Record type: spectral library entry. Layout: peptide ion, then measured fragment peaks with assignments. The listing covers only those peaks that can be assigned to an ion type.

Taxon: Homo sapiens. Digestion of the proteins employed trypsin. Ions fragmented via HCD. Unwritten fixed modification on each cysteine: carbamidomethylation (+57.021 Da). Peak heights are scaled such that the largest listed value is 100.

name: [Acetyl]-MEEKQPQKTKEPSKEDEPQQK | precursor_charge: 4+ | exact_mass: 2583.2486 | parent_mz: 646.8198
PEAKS
129.102 / 22 [y1-H2O]
146.064 / 33 [a1]
174.059 / 35 [b1]
500.283 / 36 [y4]
571.298 / 38 [b14(3+)]
593.291 / 28 [y10(2+)]
629.319 / 37 [y5]
632.992 / 25 [y16(3+)]
642.320 / 51 [prec-H2O(4+)]
642.566 / 75 [prec-NH3(4+)]
642.816 / 99 [prec-NH3(4+) M+1]
652.653 / 23 [b16(3+)]
652.984 / 34 [b16(3+) M+1]
695.669 / 18 [b17(3+)]
696.000 / 35 [b17(3+) M+1]
700.354 / 18 [b11(2+)]
718.375 / 20 [y18(3+)]
718.714 / 30 [y18(3+) M+1]
761.396 / 31 [y19(3+)]
772.390 / 25 [y13(2+)]
804.408 / 100 [y20(3+)]
836.437 / 16 [y14(2+)]
873.397 / 18 [y7]
Estimated confidence: high, 99%

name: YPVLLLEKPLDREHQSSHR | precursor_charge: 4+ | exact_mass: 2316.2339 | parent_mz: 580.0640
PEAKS
136.075 / 37 [imm Y]
175.118 / 3 [y1]
233.128 / 14 [a2]
261.122 / 10 [b2]
454.559 / 19 [y11(3+)]
497.257 / 3 [y12(3+)]
497.591 / 3 [y12(3+) M+1]
539.298 / 68 [y18(4+)]
539.549 / 100 [y18(4+) M+1]
539.800 / 71 [y18(4+) M+2]
575.810 / 13 [prec-NH3(4+)]
576.061 / 23 [prec-NH3(4+) M+1]
576.311 / 17 [prec-NH3(4+) M+2]
577.968 / 6 [y14(3+)]
615.661 / 9 [y15(3+)]
653.358 / 26 [y16(3+)]
653.689 / 35 [y16(3+) M+1]
681.334 / 35 [y11(2+)]
686.378 / 48 [y17(3+)]
686.712 / 70 [y17(3+) M+1]
718.729 / 45 [y18(3+)]
719.063 / 90 [y18(3+) M+1]
745.386 / 6 [y12(2+)]
809.908 / 7 [y13(2+)]
866.447 / 7 [y14(2+)]
Estimated confidence: high, 99%